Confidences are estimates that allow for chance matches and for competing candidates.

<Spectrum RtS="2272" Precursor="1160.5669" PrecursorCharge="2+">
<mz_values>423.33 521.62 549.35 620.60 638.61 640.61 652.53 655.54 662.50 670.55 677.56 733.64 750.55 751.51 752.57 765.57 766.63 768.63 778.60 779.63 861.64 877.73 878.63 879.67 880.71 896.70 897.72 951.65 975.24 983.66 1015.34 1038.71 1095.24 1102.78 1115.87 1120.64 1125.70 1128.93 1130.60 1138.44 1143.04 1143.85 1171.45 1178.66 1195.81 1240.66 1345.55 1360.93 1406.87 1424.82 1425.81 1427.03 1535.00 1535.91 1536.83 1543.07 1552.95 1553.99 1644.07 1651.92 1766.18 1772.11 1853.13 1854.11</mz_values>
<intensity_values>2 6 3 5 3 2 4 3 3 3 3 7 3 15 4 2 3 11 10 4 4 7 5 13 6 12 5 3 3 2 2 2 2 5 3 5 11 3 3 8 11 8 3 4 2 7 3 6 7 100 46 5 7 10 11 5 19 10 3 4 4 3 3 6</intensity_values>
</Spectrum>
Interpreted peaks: 549.35 y4, 677.56 y5, 778.60 y6, 877.73 y7, 1125.70 y9, 1240.66 y10, 1424.82 y12, 1552.95 y13, 1651.92 y14, 1853.13 y16, 983.66 y17++, 768.63 b8, 896.70 b9, 1195.81 b12, 1543.07 b15, 1644.07 b16, 1772.11 b17, 1406.87 y12-H2O, 1535.00 y13-H2O, 1535.91 y13-NH3, 652.53 b7-NH3, 750.55 b8-H2O, 751.51 b8-NH3, 879.67 b9-NH3, 1178.66 b12-NH3, 752.57 b8-NH3 iso1, 779.63 y6 iso1, 880.71 b9-NH3 iso1, 897.72 b9 iso1, 1425.81 y12 iso1, 1536.83 y13-NH3 iso1, 1553.99 y13 iso1
Candidates:
- GALILSNVQPSDTM[Oxidation]VTQC[Propionamide]EAR, 0.70
Measured neutral mass: 2319.119 Da

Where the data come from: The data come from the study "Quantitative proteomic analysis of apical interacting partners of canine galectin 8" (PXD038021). The sample material stems from Canis lupus familiaris. Experimental condition: treatment: GST-galectin 8 pull-down; extract: apical biotinylation and two-step affinity purification. The proteins underwent trypsin digestion. How were the spectra acquired? On LTQ Orbitrap Elite, using CID. Fragment masses are of low resolution, good to about 0.5 m/z.